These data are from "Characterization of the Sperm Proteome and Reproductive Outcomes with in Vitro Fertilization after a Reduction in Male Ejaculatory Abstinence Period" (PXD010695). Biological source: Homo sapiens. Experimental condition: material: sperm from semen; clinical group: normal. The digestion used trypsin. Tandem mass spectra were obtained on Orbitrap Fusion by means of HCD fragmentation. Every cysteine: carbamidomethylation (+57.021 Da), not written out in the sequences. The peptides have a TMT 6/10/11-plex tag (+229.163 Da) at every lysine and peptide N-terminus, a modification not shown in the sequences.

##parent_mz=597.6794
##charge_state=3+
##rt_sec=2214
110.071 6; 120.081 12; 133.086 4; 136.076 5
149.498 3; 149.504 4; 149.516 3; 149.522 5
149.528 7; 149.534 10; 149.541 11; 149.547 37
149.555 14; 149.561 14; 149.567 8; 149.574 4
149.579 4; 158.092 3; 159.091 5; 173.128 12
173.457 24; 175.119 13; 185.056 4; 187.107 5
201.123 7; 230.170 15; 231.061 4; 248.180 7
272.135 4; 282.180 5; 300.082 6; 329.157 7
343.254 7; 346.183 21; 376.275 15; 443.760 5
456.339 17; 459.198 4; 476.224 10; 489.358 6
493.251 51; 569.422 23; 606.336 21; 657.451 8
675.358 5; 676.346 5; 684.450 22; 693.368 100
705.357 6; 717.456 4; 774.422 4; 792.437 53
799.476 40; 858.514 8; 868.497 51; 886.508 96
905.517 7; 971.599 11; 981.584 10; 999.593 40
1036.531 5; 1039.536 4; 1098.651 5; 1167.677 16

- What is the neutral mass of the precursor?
  1790.016 Da, where the mass equals 3 times (m/z − 1.00728).

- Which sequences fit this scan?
  LLLDDSLVSIFGNR, confident

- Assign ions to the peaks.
  120.081 imm(F)
158.092 y(1)-NH3+
173.128 internal SL-CO
175.119 y(1)+
187.107 internal VS
201.123 internal SL
230.170 whole tag
231.061 internal DD
272.135 y(2)-NH3+
329.157 y(3)-NH3+
343.254 b(1)+
346.183 y(3)+
456.339 b(2)+
476.224 y(4)-NH3+
493.251 y(4)+
569.422 b(3)+
606.336 y(5)+
675.358 y(6)-H2O+
676.346 y(6)-NH3+
684.450 b(4)+
693.368 y(6)+
774.422 y(7)-H2O+
792.437 y(7)+
799.476 b(5)+
858.514 a(6)+
868.497 b(6)-H2O+
886.508 b(6)+
905.517 y(8)+
971.599 a(7)+
981.584 b(7)-H2O+
999.593 b(7)+
1098.651 b(8)+
1167.677 b(9)-H2O+